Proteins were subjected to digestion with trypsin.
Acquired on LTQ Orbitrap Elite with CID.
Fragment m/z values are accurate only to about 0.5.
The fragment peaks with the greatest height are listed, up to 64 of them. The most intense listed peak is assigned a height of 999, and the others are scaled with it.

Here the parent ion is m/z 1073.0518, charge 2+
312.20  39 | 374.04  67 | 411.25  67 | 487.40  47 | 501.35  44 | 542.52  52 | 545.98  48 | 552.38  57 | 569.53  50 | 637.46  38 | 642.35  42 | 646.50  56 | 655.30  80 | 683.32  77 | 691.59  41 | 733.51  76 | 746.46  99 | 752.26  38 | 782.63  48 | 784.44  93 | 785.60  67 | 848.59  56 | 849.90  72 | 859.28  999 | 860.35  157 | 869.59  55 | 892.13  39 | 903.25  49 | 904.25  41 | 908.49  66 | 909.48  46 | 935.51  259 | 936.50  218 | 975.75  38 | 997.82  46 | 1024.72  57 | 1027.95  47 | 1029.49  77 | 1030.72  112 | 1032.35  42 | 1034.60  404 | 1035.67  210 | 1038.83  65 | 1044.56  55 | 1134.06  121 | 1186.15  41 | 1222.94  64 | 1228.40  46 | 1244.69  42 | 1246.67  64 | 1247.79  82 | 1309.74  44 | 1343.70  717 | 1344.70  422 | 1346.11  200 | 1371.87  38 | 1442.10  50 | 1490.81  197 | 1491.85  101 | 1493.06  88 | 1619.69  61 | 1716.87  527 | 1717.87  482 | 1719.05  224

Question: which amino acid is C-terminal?
K, lysine.

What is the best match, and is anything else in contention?
  IESVPEFPLVVSDSAEGIEK (0.99)

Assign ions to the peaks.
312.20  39 b(3)-H2O | 374.04  67 ? | 411.25  67 b(4)-H2O | 487.40  47 ? | 501.35  44 ? | 542.52  52 ? | 545.98  48 ? | 552.38  57 ? | 569.53  50 ? | 637.46  38 b(6)-H2O | 642.35  42 ? | 646.50  56 y(6) | 655.30  80 b(6) | 683.32  77 ? | 691.59  41 ? | 733.51  76 y(7) | 746.46  99 ? | 752.26  38 ? | 782.63  48 ? | 784.44  93 b(7)-H2O | 785.60  67 ? | 848.59  56 y(8) | 849.90  72 ? | 859.28  999 y(16)++ | 860.35  157 ? | 869.59  55 ? | 892.13  39 ? | 903.25  49 ? | 904.25  41 ? | 908.49  66 y(17)++ | 909.48  46 ? | 935.51  259 y(9) | 936.50  218 ? | 975.75  38 ? | 997.82  46 ? | 1024.72  57 ? | 1027.95  47 ? | 1029.49  77 ? | 1030.72  112 ? | 1032.35  42 ? | 1034.60  404 y(10) | 1035.67  210 y(10) isotope | 1038.83  65 ? | 1044.56  55 ? | 1134.06  121 ? | 1186.15  41 ? | 1222.94  64 ? | 1228.40  46 ? | 1244.69  42 ? | 1246.67  64 y(12) | 1247.79  82 ? | 1309.74  44 ? | 1343.70  717 y(13) | 1344.70  422 y(13) isotope | 1346.11  200 ? | 1371.87  38 ? | 1442.10  50 ? | 1490.81  197 y(14) | 1491.85  101 y(14) isotope | 1493.06  88 ? | 1619.69  61 ? | 1716.87  527 y(16) | 1717.87  482 y(16) isotope | 1719.05  224 ?

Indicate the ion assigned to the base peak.
Ion y(16)++ is the peak at m/z 859.28: the last 16 residues (PEFPLVVSDSAEGIEK), charge 2+.

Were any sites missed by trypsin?
No, none.